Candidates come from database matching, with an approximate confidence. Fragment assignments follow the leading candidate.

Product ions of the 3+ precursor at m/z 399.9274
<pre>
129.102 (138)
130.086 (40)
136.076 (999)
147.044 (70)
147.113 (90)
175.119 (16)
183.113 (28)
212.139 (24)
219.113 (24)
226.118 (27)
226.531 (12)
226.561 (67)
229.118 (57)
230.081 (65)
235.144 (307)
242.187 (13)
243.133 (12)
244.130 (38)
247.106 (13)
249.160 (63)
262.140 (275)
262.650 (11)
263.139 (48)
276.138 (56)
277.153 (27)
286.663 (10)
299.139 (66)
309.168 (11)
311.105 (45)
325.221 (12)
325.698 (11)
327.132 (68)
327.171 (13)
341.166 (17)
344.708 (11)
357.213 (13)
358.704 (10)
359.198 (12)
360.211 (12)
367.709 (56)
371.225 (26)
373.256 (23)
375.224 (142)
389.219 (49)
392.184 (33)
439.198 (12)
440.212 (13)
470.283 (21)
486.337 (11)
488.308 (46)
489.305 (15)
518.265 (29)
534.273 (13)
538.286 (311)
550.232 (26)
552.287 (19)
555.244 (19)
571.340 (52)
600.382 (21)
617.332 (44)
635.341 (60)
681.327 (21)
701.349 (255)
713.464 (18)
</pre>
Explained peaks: none
Possible identities: no peptide assigned
Precursor neutral mass: 1196.760 Da

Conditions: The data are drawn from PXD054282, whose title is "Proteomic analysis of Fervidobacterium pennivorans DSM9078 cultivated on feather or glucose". The sample originates from Fervidobacterium pennivorans DSM 9078. Sample details: strain: DSM 9078; genome: CP003260. Digestion of the proteins employed trypsin. MS used: Orbitrap Exploris 480.